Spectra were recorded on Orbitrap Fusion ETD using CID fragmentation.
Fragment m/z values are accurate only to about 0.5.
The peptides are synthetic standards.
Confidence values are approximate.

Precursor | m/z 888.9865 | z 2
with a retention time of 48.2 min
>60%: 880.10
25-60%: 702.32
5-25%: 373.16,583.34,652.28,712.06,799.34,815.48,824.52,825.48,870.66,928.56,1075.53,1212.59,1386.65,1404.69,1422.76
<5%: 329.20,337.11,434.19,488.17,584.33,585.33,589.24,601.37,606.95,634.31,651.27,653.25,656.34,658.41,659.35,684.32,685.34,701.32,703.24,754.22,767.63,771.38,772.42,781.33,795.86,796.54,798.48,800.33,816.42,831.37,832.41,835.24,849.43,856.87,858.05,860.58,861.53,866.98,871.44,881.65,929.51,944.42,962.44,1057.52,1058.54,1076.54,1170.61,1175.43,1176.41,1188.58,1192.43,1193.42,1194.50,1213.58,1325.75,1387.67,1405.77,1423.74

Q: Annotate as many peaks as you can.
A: y3 = 373.16 | y4 = 488.17 | y5 = 589.24 | y7 = 815.48 | y8 = 928.56 | y10 = 1212.59 | y10++ = 606.95 | y12 = 1422.76 | y12++ = 712.06 | y14++ = 795.86 | y15++ = 824.52 | b8 = 849.43 | b9 = 962.44 | b11 = 1188.58 | b13 = 1404.69 | b8-H2O = 831.37 | b9-H2O = 944.42 | b13-H2O = 1386.65 | b7 or y6 = 702.32 | y9 or b10 = 1075.53 | precursor-H2O++ = 880.10 | y7 13C = 816.42 | b8-H2O 13C = 832.41 | y8 13C = 929.51 | y10 13C = 1213.58 | b13-H2O 13C = 1387.67 | y12 13C = 1423.74

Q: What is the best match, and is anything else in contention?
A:
1. EGPAPLHFLLLTDTPR - 99%